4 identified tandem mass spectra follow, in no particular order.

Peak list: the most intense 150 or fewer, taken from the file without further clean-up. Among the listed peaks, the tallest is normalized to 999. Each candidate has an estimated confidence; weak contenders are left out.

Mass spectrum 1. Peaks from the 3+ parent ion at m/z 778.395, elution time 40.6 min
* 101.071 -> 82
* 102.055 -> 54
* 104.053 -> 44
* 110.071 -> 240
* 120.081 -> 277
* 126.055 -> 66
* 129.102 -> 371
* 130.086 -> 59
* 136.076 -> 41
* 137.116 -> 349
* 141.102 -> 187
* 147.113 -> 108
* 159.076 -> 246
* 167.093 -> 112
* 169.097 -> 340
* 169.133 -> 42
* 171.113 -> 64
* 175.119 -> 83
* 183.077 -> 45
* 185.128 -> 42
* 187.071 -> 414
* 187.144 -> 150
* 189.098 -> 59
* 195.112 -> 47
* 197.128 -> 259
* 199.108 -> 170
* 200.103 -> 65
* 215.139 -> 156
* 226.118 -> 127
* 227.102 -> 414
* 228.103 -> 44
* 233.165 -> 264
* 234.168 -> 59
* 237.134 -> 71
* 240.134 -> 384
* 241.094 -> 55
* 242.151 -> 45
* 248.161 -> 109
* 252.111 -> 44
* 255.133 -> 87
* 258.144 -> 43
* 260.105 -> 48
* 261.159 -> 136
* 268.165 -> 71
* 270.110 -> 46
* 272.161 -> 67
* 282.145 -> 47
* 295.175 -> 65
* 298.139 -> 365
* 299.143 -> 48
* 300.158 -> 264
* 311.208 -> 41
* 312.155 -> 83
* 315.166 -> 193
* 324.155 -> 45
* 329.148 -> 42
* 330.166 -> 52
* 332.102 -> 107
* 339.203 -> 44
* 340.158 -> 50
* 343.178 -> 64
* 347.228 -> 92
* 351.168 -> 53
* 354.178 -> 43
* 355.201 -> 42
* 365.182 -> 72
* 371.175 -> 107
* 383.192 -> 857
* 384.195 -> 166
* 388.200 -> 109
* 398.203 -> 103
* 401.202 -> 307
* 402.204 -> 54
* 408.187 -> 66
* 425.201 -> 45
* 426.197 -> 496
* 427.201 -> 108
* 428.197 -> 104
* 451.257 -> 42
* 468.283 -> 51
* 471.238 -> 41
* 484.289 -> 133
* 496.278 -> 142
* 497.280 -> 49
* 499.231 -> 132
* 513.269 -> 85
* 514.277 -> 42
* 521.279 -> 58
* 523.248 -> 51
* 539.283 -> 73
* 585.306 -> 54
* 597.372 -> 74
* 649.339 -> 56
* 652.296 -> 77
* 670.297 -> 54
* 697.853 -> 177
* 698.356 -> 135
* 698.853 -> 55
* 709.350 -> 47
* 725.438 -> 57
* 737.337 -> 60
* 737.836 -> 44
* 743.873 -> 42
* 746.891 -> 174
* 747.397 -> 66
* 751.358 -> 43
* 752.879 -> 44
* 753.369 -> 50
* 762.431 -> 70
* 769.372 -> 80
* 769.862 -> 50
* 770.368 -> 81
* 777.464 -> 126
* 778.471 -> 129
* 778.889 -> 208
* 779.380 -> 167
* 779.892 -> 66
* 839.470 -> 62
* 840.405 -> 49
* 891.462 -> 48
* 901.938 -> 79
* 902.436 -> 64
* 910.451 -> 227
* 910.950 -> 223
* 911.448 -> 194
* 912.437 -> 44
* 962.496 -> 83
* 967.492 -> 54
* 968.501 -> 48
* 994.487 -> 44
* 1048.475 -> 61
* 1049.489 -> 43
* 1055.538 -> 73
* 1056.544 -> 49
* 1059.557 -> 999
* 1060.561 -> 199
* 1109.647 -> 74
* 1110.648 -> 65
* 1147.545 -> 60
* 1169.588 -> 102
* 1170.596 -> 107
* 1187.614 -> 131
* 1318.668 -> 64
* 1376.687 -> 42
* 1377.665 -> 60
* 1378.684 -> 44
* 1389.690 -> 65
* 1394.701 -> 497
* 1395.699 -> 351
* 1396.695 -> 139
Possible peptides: {"DALTLPEAQPQNSENGALHVTK": 0.99}
Explained intensity: 44%; Bonds covered: 14 of 21; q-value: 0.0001; Species: Homo sapiens; Residues the ladder does not order: D1-A2, P6-Q9, P10-Q11, S13-E14, G16-A17
Fragment matches:
147.113  y1
248.161  y2
347.228  y3
484.289  y4
597.372  y5
725.438  y7
839.470  y8
1055.538  y10
1169.588  y11
585.306  y11(2+)
1394.701  y13
697.853  y13(2+)
910.451  y17(2+)
187.071  b2
300.158  b3
401.202  b4
129.102  y1-H2O
130.086  y1-NH3
1376.687  y13-H2O
1377.665  y13-NH3
752.879  y14-H2O(2+)
753.369  y14-NH3(2+)
901.938  y17-NH3(2+)
282.145  b3-H2O
383.192  b4-H2O
496.278  b5-H2O
159.076  a2
272.161  a3
242.151  int GAL
298.139  int PEA
329.148  int EAQ
354.178  int QPQ
426.197  int PEAQ
523.248  int PEAQP
101.071  imm(Q)
102.055  imm(E)
110.071  imm(H)
299.143  int PEA isotope
384.195  b4-H2O isotope
402.204  b4 isotope
427.201  int PEAQ isotope
497.280  b5-H2O isotope
698.356  y13(2+) isotope
698.853  y13(2+) 2nd isotope
902.436  y17-NH3(2+) isotope
910.950  y17(2+) isotope
911.448  y17(2+) 2nd isotope
1056.544  y10 isotope
1170.596  y11 isotope
1395.699  y13 isotope
1396.695  y13 2nd isotope

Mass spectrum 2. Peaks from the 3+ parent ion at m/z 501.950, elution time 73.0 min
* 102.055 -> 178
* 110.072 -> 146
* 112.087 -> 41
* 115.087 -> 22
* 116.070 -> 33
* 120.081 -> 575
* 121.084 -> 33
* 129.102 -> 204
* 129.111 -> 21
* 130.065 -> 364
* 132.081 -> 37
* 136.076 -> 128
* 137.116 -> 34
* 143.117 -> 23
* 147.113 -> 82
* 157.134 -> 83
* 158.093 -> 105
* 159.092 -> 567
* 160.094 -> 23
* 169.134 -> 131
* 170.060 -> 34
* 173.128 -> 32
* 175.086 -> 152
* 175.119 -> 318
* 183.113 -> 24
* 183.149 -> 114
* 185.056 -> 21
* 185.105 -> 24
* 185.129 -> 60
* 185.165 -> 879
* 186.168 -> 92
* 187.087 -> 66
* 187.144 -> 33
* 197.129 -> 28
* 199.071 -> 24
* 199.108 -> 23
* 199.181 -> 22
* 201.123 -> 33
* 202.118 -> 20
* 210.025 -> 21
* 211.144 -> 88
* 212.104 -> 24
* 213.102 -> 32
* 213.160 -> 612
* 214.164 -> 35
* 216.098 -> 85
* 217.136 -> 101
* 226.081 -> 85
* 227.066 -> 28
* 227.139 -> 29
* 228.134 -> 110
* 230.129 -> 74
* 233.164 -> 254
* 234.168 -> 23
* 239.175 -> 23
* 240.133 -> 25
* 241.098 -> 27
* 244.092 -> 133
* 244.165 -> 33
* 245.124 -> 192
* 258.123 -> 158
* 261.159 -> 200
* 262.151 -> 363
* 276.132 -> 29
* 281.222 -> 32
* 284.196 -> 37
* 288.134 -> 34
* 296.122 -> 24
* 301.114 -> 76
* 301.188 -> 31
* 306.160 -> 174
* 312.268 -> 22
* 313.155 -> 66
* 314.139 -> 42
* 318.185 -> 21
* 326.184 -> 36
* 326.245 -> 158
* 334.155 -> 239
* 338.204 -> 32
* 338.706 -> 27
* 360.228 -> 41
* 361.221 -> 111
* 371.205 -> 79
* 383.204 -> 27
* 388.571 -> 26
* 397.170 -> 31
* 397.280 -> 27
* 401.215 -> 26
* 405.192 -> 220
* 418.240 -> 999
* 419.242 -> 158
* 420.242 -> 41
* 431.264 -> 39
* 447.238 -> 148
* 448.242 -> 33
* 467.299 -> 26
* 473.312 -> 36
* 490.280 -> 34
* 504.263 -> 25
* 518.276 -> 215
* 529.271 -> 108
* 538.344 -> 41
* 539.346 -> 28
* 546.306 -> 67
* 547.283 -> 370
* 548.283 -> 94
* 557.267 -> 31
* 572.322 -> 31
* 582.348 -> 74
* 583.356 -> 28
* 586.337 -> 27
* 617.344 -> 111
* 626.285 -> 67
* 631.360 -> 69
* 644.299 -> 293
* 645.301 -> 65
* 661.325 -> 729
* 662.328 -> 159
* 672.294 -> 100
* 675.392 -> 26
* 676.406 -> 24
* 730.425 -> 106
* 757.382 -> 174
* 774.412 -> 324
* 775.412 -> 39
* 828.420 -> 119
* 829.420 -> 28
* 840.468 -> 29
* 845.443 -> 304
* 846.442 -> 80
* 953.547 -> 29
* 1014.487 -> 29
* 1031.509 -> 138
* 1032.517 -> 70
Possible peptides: {"LVIFWALNEGVSR": 0.99}
Explained intensity: 74%; Bonds covered: 11 of 12; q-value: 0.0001; Species: Homo sapiens; Residues the ladder does not order: L1-V2
Fragment matches:
175.119  y1
262.151  y2
361.221  y3
418.240  y4
547.283  y5
661.325  y6
774.412  y7
845.443  y8
213.160  b2
326.245  b3
473.312  b4
730.425  b6
158.093  y1-NH3
245.124  y2-NH3
401.215  y4-NH3
529.271  y5-H2O
644.299  y6-NH3
757.382  y7-NH3
828.420  y8-NH3
185.165  a2
157.134  int AL-CO
185.129  int AL
216.098  int NE-CO
226.081  int NE-H2O
228.134  int LN
230.129  int WA-CO
233.164  int IF-CO
244.092  int NE
258.123  int WA
261.159  int IF
301.114  int NEG
306.160  int FW-CO
334.155  int FW
360.228  int VIF
371.205  int WAL
405.192  int FWA
447.238  int IFW
518.276  int IFWA
546.306  int VIFW
102.055  imm(E)
112.087  imm(R-NH3)
120.081  imm(F)
159.092  imm(W)
121.084  imm(F) isotope
160.094  imm(W) isotope
186.168  a2 isotope
214.164  b2 isotope
234.168  int IF-CO isotope
419.242  y4 isotope
420.242  y4 2nd isotope
448.242  int IFW isotope
548.283  y5 isotope
645.301  y6-NH3 isotope
662.328  y6 isotope
775.412  y7 isotope
829.420  y8-NH3 isotope
846.442  y8 isotope

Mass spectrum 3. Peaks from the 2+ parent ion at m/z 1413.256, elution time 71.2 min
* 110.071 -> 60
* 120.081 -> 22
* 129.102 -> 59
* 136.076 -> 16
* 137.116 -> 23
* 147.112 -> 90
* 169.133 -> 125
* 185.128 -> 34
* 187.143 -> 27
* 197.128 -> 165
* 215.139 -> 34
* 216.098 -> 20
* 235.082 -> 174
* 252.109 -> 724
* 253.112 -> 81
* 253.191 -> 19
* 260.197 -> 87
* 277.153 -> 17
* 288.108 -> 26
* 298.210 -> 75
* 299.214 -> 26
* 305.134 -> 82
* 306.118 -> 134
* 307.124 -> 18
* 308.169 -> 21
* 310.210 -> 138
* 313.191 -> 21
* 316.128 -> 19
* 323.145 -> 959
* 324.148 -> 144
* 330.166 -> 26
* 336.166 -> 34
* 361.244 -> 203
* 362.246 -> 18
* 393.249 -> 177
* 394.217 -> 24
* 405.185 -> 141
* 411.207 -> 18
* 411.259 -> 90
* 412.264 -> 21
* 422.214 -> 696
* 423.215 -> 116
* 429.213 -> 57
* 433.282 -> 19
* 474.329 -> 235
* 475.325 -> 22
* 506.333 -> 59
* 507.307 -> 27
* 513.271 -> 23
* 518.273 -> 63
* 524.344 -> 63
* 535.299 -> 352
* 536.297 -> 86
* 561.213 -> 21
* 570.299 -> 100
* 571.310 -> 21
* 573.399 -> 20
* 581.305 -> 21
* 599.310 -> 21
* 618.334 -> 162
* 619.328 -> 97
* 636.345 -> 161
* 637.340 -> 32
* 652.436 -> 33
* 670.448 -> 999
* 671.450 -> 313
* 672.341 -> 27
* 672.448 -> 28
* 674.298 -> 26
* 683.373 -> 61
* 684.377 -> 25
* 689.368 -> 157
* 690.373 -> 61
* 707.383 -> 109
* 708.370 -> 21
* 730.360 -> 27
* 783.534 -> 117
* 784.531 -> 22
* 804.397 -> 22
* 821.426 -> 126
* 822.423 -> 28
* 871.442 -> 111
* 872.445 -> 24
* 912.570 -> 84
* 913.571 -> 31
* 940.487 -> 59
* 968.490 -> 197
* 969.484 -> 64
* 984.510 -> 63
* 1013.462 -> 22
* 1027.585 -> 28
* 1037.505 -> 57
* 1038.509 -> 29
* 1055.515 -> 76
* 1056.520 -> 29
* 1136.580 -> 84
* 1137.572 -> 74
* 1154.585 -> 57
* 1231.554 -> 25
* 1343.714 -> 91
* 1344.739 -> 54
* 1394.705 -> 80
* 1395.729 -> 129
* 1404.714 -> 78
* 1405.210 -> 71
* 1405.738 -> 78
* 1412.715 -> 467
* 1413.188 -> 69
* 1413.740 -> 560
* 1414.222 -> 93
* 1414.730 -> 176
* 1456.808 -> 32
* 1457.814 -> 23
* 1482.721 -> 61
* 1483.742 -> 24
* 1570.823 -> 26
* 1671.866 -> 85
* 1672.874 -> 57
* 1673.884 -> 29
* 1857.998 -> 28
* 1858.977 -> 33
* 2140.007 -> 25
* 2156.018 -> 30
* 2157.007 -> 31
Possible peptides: {"NHAVLTANFSVTNLSQTDEIPVLTLK": 0.99}
Explained intensity: 68%; Bonds covered: 19 of 25; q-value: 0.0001; Species: Homo sapiens; Residues the ladder does not order: N1-H2, T12-N13, L14-D18
Fragment matches:
147.112  y1
260.197  y2
361.244  y3
474.329  y4
573.399  y5
670.448  y6
783.534  y7
912.570  y8
1456.808  y13
1857.998  y17
252.109  b2
323.145  b3
422.214  b4
535.299  b5
636.345  b6
707.383  b7
821.426  b8
968.490  b9
1055.515  b10
1154.585  b11
129.102  y1-H2O
652.436  y6-H2O
235.082  b2-NH3
305.134  b3-H2O
306.118  b3-NH3
405.185  b4-NH3
518.273  b5-NH3
618.334  b6-H2O
689.368  b7-H2O
804.397  b8-NH3
1037.505  b10-H2O
1136.580  b11-H2O
394.217  a4
507.307  a5
169.133  int PV-CO
187.143  int LT-CO
197.128  int PV
215.139  int LT
216.098  int TN
308.169  int HAV
310.210  int IPV
411.259  int PVLT
524.344  int PVLTL
110.071  imm(H)
120.081  imm(F)
253.112  b2 isotope
307.124  b3-NH3 isotope
324.148  b3 isotope
362.246  y3 isotope
412.264  int PVLT isotope
423.215  b4 isotope
536.297  b5 isotope
671.450  y6 isotope
672.448  y6 2nd isotope
690.373  b7-H2O isotope
784.531  y7 isotope
822.423  b8 isotope
913.571  y8 isotope
1038.509  b10-H2O isotope
1056.520  b10 isotope
1457.814  y13 isotope

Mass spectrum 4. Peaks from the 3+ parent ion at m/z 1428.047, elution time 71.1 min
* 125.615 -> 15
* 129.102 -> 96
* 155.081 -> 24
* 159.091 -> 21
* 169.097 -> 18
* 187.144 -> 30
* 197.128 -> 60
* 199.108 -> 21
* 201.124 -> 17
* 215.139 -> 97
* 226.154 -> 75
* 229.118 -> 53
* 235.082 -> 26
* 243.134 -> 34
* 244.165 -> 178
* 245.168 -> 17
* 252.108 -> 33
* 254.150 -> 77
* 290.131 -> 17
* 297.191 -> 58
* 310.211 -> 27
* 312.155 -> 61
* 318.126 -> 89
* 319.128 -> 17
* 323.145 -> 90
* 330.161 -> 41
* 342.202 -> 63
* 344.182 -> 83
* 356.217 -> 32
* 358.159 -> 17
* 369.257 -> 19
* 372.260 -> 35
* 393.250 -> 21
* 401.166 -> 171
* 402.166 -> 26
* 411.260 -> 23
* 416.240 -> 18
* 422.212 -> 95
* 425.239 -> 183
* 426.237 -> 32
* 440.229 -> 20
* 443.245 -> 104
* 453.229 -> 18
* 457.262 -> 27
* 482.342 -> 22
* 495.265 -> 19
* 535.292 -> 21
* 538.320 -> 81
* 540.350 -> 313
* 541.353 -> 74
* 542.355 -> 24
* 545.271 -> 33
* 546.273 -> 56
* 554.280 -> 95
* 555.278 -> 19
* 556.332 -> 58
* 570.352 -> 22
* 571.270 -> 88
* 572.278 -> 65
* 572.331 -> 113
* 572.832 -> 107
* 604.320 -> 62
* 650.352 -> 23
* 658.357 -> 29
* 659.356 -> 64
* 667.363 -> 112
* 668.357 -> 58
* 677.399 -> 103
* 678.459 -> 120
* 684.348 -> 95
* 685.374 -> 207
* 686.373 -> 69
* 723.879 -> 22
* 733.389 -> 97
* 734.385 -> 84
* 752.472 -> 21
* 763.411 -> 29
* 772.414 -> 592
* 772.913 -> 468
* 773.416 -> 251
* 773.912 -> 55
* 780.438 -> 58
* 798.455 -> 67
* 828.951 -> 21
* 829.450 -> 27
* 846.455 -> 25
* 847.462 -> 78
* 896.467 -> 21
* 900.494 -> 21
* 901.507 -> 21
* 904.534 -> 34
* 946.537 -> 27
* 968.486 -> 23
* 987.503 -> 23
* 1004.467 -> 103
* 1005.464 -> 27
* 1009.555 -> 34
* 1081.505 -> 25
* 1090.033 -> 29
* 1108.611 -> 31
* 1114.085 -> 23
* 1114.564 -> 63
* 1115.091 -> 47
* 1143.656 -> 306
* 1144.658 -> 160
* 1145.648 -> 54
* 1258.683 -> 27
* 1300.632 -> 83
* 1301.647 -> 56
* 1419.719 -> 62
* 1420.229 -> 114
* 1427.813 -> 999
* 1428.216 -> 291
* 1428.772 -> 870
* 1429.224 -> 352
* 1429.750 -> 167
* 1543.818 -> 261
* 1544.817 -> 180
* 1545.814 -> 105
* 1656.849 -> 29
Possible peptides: {"LDLTLEIQTVGEQENGDEAPGVWMIPTSDPAANLHPAKPK": 0.90}
Explained intensity: 57%; Bonds covered: 18 of 39; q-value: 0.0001; Species: Homo sapiens; Residues the ladder does not order: L1-D2, Q8-A19, P20-V22, W23-M24, T27-S28, P30-A32, N33-L34, P36-A37, P39-K40
Fragment matches:
244.165  y2
372.260  y3
540.350  y5
677.399  y6
904.534  y8
1143.656  y11
572.331  y11(2+)
1258.683  y12
723.879  y14(2+)
1543.818  y15
772.414  y15(2+)
828.951  y16(2+)
987.503  y18(2+)
1114.085  y21(2+)
229.118  b2
342.202  b3
443.245  b4
556.332  b5
685.374  b6
798.455  b7
129.102  y1-H2O
226.154  y2-H2O
1429.750  y14-NH3
763.411  y15-H2O(2+)
425.239  b4-H2O
538.320  b5-H2O
667.363  b6-H2O
780.438  b7-H2O
1009.555  b9-H2O
1108.611  b10-H2O
201.124  a2
155.081  int PG
169.097  int AP
187.144  int LT-CO
197.128  int LT-H2O
199.108  int PT
215.139  int LT
243.134  int LE
254.150  int PGV
290.131  int WM-CO
297.191  int PAK
318.126  int WM
344.182  int TLE
356.217  int LEI
401.166  int PTSD
440.229  int PGVW
457.262  int LTLE
571.270  int PGVWM
604.320  int PAANLH
684.348  int PGVWMI
159.091  imm(W)
245.168  y2 isotope
319.128  int WM isotope
402.166  int PTSD isotope
541.353  y5 isotope
542.355  y5 2nd isotope
572.278  int PGVWM isotope
572.832  y11(2+) isotope
686.373  b6 isotope
772.913  y15(2+) isotope
773.416  y15(2+) 2nd isotope
773.912  y15(2+) 3rd isotope
829.450  y16(2+) isotope
1144.658  y11 isotope
1544.817  y15 isotope
1545.814  y15 2nd isotope

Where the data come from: The sample originates from Homo sapiens. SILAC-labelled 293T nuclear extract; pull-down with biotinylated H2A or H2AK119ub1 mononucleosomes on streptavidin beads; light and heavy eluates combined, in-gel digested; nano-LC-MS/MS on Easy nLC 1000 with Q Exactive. Recorded for this sample: strain: HEK293T; material: nuclear extract pull-down; extract: mononucleosome pull-down, in-gel digest; bait: H2AK119ub1 mononucleosome and unmodified H2A mononucleosome mixed. Proteins were proteolysed with trypsin. MS instrument: Q Exactive | fragmentation: HCD.